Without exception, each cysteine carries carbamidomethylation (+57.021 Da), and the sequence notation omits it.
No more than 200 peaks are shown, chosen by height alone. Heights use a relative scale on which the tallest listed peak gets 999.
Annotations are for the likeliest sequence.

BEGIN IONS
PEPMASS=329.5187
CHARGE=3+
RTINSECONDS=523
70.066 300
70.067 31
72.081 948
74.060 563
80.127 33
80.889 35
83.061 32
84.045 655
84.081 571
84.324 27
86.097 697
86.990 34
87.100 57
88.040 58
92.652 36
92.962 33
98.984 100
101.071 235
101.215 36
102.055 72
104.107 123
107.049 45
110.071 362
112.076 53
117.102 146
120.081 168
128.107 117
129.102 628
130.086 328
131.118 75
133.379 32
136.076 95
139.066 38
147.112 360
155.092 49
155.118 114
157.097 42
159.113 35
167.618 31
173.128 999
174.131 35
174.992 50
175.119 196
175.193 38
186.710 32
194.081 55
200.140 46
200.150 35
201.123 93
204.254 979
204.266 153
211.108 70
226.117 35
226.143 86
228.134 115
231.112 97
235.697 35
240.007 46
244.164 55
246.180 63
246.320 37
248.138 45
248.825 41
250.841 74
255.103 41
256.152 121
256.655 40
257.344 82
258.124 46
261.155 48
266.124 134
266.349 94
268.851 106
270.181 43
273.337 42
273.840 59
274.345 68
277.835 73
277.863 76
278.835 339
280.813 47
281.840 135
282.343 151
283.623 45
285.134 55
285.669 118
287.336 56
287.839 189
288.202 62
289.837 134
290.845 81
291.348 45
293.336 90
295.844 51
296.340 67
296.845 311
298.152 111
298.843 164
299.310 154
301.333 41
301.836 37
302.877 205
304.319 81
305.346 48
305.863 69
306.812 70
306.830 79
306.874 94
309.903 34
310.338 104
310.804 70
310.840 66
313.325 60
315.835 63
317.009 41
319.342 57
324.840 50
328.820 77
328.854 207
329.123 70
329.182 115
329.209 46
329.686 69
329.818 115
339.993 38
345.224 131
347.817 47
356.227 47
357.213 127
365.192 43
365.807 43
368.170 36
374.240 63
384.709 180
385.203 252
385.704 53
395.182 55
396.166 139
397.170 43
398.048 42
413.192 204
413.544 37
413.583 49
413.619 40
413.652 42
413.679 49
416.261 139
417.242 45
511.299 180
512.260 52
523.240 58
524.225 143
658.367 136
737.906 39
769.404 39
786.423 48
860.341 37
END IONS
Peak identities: y1 (147.112), y1²⁺ (74.060), y2 (246.180), y3 (374.240), y4 (511.299), y4²⁺ (256.152), y5 (658.367), y6 (786.423), b2 (201.123), y1-H2O (129.102), y1-NH3 (130.086), y3-H2O (356.227), y3-NH3 (357.213), y6-NH3 (769.404), y6-NH3²⁺ (385.203), b5-H2O²⁺ (298.152), a2 (173.128), internal-HQV (365.192), internal-QFH (413.192), internal-VQFH (512.260), immonium V (72.081), immonium Q-NH3 (84.045), immonium K-NH3 (84.081), immonium Q (101.071), immonium H (110.071), immonium F (120.081), a2+i (174.131), y4²⁺+i (256.655), y6-NH3²⁺+i (385.704)
Possible identities:
1. TVQFHQVK [0.99]
Modifications: none
Formula: C45H71N13O12
Precursor error: -0.2 ppm
Matched intensity: 40%
Bond coverage: 6 of 7
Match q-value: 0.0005
From protein: Coiled-coil domain-containing protein 141 (Ccdc141, E9Q8Q6)

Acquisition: The sample derives from Mus musculus. Experimental condition: treatment: IgG control pull-down. Proteins were cut into peptides with trypsin. Fragmentation was carried out by HCD, with Q Exactive as the instrument.